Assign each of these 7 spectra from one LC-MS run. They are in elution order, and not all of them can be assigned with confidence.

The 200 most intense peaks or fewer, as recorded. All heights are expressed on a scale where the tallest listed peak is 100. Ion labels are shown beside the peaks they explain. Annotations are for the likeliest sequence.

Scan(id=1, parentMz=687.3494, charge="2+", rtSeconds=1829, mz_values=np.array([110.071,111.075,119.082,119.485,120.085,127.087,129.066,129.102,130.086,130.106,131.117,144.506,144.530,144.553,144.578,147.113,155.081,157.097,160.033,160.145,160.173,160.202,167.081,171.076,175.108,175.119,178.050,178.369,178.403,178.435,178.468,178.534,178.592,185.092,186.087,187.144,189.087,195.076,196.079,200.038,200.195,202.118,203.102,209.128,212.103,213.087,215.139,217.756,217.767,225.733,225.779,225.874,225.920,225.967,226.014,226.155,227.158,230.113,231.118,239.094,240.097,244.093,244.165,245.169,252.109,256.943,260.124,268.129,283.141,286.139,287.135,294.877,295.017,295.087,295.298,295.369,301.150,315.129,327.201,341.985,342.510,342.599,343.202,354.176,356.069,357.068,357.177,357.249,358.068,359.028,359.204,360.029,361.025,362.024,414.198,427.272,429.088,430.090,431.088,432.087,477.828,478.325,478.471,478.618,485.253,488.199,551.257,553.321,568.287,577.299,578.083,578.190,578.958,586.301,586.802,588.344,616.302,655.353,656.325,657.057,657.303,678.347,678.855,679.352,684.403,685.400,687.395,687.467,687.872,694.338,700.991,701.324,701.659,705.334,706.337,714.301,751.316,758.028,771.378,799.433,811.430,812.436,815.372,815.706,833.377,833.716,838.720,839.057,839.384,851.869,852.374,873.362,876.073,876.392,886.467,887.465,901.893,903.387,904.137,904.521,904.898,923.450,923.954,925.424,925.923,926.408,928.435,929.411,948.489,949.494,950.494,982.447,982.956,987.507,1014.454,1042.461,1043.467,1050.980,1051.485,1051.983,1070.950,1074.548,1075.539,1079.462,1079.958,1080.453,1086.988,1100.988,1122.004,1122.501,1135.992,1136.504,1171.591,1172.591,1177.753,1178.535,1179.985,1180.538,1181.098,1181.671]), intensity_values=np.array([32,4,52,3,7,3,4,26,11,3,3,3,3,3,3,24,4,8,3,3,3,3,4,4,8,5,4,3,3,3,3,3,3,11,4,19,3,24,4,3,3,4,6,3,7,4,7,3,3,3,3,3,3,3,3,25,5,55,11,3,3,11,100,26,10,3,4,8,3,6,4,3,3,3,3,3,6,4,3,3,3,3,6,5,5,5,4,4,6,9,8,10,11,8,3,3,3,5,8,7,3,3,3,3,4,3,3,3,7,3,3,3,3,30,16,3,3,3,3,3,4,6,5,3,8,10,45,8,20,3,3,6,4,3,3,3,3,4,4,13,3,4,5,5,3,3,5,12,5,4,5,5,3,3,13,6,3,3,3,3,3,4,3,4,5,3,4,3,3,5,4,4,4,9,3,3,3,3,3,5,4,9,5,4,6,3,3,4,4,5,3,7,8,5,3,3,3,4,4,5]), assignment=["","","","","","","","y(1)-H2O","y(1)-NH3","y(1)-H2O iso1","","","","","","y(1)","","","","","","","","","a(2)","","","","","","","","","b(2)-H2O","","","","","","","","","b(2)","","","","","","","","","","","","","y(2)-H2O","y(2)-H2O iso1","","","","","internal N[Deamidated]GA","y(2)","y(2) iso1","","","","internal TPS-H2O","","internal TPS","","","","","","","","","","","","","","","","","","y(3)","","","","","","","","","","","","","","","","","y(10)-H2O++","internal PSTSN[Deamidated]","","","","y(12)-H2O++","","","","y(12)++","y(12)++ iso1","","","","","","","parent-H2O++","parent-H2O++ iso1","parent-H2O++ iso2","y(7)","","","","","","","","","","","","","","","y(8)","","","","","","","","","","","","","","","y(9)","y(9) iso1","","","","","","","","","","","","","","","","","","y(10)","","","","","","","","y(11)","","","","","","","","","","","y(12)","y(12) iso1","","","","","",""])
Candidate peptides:
- TTPSTSN[Deamidated]GAQALPK: firm
Elemental formula: C57H96N16O23 | Theoretical neutral mass: 1372.6834 Da | Error: +0.6 ppm | Bonds covered: 9 of 13 | Order not fixed by the main ion series: G8-A11

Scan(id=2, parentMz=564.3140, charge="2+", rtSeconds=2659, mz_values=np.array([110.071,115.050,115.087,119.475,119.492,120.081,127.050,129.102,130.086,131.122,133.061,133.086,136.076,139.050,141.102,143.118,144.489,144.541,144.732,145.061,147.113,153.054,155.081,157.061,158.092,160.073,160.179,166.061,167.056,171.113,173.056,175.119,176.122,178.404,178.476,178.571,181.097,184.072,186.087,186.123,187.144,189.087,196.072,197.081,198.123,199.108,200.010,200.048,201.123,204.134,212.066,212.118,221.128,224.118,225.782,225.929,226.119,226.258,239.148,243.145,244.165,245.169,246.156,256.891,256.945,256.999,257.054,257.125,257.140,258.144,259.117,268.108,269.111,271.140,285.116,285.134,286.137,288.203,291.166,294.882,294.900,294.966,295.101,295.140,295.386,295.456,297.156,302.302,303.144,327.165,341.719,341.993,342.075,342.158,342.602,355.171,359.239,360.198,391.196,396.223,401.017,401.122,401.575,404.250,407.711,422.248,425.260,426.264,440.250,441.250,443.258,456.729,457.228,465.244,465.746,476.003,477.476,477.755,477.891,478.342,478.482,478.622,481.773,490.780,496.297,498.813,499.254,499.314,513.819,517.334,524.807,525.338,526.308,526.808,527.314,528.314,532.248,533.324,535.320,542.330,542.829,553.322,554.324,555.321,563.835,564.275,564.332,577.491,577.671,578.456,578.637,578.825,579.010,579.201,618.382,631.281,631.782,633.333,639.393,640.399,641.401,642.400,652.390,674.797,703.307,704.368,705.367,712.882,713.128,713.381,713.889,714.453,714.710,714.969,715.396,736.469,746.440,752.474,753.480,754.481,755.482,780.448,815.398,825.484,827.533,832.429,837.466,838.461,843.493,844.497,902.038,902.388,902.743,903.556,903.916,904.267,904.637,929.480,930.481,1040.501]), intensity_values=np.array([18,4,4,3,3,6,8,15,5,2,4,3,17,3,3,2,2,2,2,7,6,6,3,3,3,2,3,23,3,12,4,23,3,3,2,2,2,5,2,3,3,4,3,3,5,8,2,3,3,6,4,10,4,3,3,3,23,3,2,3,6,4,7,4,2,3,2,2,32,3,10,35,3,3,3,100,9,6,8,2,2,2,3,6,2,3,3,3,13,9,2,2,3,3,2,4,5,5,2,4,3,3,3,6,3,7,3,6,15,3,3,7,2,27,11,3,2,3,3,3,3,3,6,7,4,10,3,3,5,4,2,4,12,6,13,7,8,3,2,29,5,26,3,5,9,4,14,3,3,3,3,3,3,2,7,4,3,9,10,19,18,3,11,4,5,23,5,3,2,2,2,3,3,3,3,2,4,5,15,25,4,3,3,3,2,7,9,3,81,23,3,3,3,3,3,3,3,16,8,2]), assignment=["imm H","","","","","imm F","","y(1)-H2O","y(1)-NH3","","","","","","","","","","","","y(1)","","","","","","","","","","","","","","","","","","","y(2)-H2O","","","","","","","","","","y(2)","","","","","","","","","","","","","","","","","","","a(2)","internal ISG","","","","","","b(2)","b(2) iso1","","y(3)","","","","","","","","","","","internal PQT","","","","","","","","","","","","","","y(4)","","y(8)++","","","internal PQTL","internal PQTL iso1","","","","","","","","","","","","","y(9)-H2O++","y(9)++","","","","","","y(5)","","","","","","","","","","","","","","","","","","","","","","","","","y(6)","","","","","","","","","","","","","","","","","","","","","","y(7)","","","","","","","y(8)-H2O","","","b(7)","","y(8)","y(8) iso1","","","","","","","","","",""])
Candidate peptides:
- FHPQTLISGK: firm
Elemental formula: C52H82N14O14 | Theoretical neutral mass: 1126.6135 Da | Error: -0.0 ppm | Bonds covered: 9 of 9 | Order not fixed by the main ion series: none

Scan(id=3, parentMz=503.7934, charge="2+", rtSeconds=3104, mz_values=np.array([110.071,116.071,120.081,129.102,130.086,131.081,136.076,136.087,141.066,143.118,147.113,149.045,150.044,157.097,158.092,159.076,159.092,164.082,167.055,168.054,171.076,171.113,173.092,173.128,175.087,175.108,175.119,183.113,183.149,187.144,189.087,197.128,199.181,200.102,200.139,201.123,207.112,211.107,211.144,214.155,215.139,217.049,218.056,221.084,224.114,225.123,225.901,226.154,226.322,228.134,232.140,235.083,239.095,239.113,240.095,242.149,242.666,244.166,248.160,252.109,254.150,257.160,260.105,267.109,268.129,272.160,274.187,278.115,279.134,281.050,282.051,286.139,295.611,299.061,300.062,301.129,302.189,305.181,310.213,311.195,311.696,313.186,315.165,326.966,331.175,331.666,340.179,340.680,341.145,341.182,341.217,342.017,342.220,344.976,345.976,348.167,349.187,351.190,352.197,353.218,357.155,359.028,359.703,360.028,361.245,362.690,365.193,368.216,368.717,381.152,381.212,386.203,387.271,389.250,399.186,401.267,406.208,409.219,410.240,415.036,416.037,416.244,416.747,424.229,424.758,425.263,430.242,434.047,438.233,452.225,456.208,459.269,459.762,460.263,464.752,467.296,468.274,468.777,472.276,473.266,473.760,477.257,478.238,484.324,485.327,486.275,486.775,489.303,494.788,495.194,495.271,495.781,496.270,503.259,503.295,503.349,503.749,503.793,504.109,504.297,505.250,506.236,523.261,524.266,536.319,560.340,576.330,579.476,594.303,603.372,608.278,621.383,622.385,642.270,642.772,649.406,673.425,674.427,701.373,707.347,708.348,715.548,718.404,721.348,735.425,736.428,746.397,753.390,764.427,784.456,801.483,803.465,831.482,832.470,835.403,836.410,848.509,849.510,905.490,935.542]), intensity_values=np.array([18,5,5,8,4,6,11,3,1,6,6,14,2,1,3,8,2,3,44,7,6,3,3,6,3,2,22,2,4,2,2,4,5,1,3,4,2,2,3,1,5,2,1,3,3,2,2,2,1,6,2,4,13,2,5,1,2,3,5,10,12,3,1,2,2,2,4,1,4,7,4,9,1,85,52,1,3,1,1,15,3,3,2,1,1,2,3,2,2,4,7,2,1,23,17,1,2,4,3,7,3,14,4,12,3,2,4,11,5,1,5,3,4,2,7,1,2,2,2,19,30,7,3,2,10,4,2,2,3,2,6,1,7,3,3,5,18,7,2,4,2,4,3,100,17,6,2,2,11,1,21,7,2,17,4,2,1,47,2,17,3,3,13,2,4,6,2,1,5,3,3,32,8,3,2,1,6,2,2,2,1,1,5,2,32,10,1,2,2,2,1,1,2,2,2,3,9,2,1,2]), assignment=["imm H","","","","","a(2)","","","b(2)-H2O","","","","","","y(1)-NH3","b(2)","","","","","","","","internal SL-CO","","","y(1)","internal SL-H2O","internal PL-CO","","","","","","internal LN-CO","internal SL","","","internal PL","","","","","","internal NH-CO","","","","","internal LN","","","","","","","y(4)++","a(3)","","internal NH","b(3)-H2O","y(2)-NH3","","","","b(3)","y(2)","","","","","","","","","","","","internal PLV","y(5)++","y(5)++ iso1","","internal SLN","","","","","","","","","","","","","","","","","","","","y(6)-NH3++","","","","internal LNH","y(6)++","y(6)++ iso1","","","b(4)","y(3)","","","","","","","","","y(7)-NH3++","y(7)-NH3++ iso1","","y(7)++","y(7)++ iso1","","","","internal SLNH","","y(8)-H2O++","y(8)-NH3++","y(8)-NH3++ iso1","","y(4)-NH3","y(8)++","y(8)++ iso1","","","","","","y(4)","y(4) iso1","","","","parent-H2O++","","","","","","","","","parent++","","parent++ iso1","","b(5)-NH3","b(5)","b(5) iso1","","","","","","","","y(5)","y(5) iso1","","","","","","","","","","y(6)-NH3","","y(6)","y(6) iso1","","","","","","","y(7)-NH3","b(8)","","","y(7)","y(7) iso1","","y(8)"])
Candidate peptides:
- ASLNHPLVR: firm
Elemental formula: C44H75N15O12 | Theoretical neutral mass: 1005.5720 Da | Error: +0.3 ppm | Bonds covered: 8 of 8 | Order not fixed by the main ion series: none

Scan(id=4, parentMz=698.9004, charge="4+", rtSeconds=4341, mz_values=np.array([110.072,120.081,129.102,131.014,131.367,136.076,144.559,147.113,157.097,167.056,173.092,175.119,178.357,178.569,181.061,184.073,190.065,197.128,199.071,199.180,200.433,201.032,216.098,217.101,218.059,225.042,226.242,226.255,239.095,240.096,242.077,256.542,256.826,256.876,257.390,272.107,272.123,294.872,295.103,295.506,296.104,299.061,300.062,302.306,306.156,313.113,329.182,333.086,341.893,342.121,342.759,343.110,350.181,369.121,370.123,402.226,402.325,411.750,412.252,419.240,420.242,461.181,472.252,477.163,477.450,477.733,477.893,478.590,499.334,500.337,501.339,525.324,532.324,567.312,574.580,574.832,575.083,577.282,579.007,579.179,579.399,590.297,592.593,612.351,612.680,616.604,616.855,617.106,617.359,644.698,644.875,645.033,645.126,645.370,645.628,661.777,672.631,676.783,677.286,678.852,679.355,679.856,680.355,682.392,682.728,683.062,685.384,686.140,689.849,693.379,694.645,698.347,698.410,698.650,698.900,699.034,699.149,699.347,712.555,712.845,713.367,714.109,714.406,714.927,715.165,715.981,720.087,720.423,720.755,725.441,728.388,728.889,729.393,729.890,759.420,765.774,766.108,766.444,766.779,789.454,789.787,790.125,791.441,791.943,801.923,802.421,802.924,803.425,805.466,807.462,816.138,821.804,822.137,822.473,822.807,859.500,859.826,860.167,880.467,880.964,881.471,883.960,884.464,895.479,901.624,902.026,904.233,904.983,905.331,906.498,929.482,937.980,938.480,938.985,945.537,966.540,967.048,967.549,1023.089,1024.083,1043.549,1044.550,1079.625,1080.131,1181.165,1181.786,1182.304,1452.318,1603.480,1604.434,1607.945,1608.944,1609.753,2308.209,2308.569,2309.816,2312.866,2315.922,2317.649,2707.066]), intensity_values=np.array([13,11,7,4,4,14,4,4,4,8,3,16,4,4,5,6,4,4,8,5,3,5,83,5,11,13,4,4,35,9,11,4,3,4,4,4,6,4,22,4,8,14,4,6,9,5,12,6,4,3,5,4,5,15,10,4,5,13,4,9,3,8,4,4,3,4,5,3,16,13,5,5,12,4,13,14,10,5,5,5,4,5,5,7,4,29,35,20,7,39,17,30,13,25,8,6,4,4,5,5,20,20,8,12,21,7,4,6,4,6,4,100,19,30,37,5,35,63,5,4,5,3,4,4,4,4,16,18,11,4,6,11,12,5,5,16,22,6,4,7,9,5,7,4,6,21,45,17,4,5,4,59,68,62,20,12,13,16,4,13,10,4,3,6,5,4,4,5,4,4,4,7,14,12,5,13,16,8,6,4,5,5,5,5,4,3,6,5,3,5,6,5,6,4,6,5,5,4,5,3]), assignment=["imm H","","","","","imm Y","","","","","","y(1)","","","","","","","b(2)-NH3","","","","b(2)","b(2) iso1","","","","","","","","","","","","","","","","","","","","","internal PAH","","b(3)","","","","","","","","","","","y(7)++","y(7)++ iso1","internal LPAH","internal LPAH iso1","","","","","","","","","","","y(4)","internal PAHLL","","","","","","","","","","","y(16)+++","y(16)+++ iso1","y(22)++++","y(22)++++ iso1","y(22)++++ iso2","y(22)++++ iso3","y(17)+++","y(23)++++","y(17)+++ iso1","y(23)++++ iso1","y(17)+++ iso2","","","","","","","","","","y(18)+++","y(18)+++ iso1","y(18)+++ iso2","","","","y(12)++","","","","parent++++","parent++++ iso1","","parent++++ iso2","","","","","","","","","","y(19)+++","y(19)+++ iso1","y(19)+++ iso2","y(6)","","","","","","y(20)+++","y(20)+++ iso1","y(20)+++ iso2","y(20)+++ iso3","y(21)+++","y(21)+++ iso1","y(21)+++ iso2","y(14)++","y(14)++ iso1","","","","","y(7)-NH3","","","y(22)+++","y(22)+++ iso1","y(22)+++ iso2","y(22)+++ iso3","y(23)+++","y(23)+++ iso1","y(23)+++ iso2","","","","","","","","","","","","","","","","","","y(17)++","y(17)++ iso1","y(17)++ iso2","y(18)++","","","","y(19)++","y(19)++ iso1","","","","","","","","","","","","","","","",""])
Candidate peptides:
- SQLPAHLLPPRPVPTTTYPTVPRPR picked at isotope +1: firm
Elemental formula: C128H207N37O33 | Theoretical neutral mass: 2790.5657 Da | Bonds covered: 14 of 24 | Order not fixed by the main ion series: S1-Q2, P10-R11, P12-V13, P14-Y18, T20-V21, P22-P24

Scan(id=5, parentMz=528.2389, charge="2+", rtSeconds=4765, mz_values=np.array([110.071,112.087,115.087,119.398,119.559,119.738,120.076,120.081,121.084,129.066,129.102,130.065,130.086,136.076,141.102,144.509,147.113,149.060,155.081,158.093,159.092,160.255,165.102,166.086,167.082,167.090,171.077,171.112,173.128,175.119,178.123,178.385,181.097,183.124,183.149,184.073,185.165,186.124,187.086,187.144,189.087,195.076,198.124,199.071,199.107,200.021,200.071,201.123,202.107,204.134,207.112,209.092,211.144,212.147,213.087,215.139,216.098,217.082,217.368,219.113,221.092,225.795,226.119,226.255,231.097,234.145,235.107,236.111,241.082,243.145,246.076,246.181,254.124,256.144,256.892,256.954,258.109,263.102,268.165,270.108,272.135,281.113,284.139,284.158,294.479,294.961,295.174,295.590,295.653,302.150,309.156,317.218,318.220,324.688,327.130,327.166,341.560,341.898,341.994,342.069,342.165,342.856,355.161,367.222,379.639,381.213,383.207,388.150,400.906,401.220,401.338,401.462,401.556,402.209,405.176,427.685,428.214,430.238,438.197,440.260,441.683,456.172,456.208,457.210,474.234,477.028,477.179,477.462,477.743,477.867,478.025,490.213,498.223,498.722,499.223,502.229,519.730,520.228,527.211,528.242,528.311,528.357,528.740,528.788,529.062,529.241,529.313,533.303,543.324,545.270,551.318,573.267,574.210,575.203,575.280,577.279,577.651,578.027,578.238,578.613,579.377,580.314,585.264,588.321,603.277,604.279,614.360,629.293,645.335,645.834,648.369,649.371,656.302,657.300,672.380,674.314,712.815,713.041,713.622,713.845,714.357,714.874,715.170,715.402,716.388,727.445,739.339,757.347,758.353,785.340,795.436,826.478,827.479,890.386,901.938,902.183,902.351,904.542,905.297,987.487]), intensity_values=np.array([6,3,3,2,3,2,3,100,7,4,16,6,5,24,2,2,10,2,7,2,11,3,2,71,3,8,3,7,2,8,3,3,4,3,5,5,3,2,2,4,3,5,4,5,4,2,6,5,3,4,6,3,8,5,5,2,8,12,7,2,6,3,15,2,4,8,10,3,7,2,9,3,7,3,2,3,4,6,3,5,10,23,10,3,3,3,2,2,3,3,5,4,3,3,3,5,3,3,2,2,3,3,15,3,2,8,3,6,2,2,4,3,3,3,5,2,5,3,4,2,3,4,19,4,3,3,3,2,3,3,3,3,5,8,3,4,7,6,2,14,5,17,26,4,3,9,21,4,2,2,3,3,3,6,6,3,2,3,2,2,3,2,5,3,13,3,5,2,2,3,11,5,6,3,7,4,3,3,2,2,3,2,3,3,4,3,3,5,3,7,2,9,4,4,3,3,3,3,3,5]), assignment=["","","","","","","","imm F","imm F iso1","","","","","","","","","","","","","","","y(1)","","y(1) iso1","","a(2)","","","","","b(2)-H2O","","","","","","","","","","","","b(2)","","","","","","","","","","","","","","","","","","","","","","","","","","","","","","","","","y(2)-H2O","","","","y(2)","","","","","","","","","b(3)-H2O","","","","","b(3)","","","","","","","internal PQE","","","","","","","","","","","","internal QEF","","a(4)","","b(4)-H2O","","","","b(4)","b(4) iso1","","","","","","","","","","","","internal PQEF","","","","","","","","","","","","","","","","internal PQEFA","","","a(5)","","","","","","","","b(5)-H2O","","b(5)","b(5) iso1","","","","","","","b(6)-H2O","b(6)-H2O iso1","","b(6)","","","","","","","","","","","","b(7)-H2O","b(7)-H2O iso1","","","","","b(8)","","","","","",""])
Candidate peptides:
- TPQEFATDF: firm
Elemental formula: C48H66N10O17 | Theoretical neutral mass: 1054.4607 Da | Error: +2.4 ppm | Bonds covered: 7 of 8 | Order not fixed by the main ion series: T1-P2

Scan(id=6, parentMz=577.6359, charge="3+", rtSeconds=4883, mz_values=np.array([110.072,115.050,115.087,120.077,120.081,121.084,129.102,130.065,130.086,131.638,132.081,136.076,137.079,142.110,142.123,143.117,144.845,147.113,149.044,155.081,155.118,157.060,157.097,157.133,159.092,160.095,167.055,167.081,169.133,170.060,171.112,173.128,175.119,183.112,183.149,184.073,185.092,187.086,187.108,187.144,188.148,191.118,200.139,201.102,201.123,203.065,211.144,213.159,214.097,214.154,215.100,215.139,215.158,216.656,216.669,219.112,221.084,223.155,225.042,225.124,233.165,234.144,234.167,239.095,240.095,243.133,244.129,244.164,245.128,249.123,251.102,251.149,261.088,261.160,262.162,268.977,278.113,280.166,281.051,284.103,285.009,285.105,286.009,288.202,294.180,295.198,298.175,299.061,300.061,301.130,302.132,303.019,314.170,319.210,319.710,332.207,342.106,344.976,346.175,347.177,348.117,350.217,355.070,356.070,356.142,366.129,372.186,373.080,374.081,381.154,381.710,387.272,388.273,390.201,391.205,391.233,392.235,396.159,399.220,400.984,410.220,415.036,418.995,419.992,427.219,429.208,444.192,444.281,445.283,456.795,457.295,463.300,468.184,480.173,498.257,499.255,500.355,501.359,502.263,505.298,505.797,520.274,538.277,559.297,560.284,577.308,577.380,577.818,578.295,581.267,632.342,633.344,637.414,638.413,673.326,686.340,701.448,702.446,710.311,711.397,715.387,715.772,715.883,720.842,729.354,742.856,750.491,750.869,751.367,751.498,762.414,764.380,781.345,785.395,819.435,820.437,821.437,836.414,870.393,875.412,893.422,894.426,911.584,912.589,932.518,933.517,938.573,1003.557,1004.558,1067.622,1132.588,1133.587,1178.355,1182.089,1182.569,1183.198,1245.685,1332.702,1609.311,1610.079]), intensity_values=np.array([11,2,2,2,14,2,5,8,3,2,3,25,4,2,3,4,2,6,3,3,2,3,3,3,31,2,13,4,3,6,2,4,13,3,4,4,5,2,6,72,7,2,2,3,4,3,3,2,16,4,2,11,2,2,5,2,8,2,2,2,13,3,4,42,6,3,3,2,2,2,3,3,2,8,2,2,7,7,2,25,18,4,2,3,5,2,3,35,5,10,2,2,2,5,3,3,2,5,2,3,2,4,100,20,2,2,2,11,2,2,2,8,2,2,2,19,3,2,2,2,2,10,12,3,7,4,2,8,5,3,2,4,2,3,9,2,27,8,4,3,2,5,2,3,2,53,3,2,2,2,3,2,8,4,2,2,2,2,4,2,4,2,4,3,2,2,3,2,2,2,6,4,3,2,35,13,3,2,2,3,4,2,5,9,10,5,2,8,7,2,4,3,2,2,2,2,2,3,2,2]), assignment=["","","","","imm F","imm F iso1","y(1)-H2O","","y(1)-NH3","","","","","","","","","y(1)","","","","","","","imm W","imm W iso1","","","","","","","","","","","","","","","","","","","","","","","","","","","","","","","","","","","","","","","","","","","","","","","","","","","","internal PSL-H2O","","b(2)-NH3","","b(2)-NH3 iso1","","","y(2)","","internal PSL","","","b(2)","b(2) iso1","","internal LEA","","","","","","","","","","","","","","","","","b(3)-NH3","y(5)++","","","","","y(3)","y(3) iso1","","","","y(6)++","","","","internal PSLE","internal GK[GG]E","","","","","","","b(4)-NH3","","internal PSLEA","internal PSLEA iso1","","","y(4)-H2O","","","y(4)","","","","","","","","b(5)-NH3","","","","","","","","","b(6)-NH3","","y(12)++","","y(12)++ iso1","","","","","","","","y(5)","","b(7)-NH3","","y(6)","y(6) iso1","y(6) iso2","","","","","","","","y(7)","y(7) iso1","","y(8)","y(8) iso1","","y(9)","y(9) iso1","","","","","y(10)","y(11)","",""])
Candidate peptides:
- WNPSLEAIGK[GG]EPFK picked at isotope +1: firm
Elemental formula: C80H120N20O23 | Theoretical neutral mass: 1728.8835 Da | Bonds covered: 12 of 13 | Order not fixed by the main ion series: W1-N2

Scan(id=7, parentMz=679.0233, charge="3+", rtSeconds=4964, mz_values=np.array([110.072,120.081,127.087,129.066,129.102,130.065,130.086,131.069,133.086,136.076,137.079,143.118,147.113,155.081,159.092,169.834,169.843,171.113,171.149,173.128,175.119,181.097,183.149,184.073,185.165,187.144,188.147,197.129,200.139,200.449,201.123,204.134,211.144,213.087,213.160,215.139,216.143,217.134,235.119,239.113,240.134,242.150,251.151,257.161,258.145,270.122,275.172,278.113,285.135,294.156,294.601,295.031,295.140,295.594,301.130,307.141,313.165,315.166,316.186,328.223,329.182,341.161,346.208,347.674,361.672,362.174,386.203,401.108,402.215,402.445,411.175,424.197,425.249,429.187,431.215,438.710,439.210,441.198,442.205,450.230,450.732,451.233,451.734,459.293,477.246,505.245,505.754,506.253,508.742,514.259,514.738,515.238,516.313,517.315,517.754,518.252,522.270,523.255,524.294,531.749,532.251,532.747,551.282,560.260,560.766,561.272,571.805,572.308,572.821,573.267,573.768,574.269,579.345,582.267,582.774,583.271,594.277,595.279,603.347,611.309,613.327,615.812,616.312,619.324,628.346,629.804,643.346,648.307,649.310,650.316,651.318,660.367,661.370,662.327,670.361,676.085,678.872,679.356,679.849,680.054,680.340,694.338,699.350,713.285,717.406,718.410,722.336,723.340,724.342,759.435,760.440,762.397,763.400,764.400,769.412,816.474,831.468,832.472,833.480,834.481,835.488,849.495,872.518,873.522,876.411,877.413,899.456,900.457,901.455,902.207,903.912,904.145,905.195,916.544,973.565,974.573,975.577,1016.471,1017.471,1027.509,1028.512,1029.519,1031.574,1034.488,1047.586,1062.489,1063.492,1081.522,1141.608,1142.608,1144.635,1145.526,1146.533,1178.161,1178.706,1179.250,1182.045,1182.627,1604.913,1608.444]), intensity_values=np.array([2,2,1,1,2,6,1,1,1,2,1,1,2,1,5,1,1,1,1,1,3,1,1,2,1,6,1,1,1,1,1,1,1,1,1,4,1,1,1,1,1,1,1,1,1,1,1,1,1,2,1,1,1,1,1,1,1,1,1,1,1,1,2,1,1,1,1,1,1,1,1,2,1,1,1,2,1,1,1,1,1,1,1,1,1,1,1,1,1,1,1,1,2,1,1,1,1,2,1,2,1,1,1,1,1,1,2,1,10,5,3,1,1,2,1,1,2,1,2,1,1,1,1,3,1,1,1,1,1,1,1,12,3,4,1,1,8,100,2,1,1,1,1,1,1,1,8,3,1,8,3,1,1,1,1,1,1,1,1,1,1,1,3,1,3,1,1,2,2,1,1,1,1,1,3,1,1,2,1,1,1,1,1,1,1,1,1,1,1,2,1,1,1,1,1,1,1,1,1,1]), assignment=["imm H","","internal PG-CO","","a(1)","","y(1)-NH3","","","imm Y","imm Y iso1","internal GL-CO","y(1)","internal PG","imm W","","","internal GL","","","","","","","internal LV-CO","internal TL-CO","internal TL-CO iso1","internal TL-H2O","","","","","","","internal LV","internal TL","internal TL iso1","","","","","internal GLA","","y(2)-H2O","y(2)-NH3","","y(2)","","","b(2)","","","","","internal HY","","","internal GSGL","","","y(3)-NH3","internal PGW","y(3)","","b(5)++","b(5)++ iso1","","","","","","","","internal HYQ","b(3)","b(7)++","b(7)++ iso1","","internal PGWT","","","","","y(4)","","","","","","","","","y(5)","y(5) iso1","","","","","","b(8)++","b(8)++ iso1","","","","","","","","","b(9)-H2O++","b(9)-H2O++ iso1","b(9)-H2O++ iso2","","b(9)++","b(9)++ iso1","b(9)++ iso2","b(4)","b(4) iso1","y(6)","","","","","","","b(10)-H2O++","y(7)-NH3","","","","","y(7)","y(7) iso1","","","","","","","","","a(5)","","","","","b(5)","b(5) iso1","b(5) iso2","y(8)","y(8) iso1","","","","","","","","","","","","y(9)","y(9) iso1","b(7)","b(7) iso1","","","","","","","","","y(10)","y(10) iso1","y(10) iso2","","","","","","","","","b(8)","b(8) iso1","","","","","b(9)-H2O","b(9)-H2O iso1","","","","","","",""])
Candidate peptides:
- [Carbamyl]-LHHYQPGWTLVGSGLAQK: fair

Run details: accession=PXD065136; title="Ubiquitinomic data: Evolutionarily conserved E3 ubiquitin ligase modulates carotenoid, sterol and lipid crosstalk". In terms of species, the sample is from Phaffia rhodozyma. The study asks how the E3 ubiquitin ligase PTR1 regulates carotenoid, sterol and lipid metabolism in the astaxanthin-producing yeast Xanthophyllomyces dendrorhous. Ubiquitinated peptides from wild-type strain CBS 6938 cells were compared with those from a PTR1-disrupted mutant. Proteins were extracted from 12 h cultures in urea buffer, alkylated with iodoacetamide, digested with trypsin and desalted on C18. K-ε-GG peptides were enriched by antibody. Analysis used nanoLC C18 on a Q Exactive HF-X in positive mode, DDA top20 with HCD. The sample: strain: CBS 6938; genotype: wild type; material: cells; time: 12 h culture; extract: K-ε-GG ubiquitin remnant peptide enrichment. Cleaved with trypsin. Instrument: Q Exactive HF-X (fragmentation by HCD).